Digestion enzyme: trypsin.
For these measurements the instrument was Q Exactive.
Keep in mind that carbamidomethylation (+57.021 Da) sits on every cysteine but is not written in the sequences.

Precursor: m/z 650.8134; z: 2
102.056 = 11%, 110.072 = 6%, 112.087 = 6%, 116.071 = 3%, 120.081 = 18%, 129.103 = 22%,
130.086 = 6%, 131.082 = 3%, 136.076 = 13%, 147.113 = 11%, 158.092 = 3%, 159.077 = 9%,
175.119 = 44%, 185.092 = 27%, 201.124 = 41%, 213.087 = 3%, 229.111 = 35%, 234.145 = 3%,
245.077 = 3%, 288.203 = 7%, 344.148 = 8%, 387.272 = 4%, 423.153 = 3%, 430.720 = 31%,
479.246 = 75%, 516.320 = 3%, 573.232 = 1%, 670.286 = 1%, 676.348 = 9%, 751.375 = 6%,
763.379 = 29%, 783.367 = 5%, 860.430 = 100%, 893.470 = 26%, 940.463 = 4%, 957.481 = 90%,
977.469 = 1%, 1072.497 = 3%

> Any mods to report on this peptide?
The answer is no.

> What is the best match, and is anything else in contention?
1. VEDPPSCEVIR, 99%

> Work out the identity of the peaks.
{"102.06": "E immonium", "112.09": "R-NH3 immonium", "158.09": "y1-NH3", "175.12": "y1", "185.09": "internal PS", "201.12": "a2", "213.09": "internal DP", "245.08": "internal ED", "288.20": "y2", "344.15": "b3", "387.27": "y3", "430.72": "y7^2", "479.25": "y8^2", "516.32": "y4", "573.23": "internal PSCEV", "670.29": "internal PPSCEV", "676.35": "y5", "763.38": "y6", "860.43": "y7", "940.46": "y8-NH3", "957.48": "y8"}